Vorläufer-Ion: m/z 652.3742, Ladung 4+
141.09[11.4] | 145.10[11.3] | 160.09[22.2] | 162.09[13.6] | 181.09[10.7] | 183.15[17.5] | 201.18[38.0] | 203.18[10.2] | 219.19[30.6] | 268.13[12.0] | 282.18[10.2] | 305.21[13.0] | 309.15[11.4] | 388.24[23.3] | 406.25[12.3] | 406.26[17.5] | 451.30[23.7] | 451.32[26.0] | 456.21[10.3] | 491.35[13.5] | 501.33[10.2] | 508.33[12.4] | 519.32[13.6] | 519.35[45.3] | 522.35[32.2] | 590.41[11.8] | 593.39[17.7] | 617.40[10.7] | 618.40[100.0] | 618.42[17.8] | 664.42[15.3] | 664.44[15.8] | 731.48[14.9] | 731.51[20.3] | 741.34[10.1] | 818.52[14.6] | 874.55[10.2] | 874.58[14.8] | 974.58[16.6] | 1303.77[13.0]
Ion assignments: 451.32 y(1); 522.35 y(2); 593.39 y(3); 664.42 y(4); 874.58 y(6); 406.26 b(1); 519.35 b(2); 618.42 b(3); 731.51 b(4); 818.52 b(5); 501.33 b(2)-H2O; 974.58 b(7)-H2O; 491.35 a(2); 590.41 a(3); 282.18 int. PLA; 456.21 int. PTQE
First choice: [+304.2054]-TLVLSSSPTSPTQEPLAAAK[+304.2054] [99%]
Modified residues: an iTRAQ 8-plex tag on the N-terminus and an iTRAQ 8-plex tag on K20; Chemical formula: C101[13C]14H196N28[15N]2O37; Intensity explained: 39%; Taxon: Mus musculus; Neutral mass: 2605.468 Da; Order taken from the database: S6-E14, P15-L16

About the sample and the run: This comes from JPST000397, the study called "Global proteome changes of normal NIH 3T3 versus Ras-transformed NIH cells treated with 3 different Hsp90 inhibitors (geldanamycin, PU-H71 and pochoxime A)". The sample analysed here came from Mus musculus. Proteins were subjected to digestion with trypsin. Mass spectrometer used: TripleTOF 5600.